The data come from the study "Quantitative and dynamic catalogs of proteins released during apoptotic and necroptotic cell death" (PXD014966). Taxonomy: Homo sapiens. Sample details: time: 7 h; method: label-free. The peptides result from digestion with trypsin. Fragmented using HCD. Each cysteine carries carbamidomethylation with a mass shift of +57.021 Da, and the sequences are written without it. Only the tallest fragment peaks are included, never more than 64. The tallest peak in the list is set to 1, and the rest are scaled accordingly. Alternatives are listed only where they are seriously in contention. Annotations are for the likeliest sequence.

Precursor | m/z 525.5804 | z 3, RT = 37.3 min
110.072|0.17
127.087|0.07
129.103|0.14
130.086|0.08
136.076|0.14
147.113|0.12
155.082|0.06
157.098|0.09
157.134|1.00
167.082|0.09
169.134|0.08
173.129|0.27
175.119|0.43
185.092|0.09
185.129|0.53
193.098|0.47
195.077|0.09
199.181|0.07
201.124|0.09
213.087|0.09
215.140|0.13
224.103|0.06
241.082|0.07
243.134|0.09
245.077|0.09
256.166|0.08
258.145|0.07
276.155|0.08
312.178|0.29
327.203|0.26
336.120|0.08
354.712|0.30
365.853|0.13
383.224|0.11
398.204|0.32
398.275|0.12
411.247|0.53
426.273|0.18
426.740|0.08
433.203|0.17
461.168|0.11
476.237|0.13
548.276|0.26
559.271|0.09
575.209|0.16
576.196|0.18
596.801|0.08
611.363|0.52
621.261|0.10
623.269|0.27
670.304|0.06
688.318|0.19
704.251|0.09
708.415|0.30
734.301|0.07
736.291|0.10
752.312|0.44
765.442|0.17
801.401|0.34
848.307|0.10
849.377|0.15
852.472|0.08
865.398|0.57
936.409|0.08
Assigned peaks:
- b9, 865.398
- y1, 175.119
- y7-NH3, 849.377
- imm. Y, 136.076
- y8-NH3, 936.409
Best match: AGQTTYSGVIDCFR (confidence 60%)